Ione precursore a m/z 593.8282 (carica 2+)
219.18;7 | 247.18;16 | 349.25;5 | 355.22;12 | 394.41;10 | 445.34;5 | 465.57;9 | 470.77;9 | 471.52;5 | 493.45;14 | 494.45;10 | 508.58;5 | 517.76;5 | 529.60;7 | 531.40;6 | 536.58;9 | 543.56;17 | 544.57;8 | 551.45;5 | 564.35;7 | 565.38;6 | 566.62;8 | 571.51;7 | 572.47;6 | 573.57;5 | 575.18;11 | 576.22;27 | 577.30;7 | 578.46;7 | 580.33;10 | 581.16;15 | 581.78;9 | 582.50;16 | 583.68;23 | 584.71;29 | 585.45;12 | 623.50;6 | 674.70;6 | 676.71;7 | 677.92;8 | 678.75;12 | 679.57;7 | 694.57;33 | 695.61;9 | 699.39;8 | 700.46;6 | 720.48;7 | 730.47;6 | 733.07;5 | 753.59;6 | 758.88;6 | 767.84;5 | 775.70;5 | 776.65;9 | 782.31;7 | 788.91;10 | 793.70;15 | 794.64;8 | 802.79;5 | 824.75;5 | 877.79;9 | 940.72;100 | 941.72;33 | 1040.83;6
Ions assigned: y4 = 494.45 | y5 +E = 623.50 | y6 +A = 694.57 | y7 +V = 793.70 | y8 +F = 940.72 | b2 +FV = 247.18 | b3 +F = 394.41 | b4 +V = 493.45 | b5 +A = 564.35 | b8 +EAL = 877.79 | b9 +Y = 1040.83 | y7-H2O = 775.70 | y7-NH3 = 776.65 | y6 iso1 = 695.61 | y7 iso1 = 794.64 | y8 iso1 = 941.72
Putative peptide: FVFVAEALYK (99%)
Monoisotopic mass: 1185.6434 Da
Matched intensity: 41%
Measured neutral mass: 1185.642 Da

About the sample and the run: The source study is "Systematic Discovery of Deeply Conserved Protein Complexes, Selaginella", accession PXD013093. Sample origin: Selaginella moellendorffii. Sample conditions: run type: fraction series; material: green tissue; extract: native protein extract, size exclusion chromatography; fraction: SEC fraction 26. The digesting enzyme was trypsin. The spectra were recorded on Orbitrap Fusion Lumos. Low-resolution MS/MS; allow 0.5 m/z on fragment masses.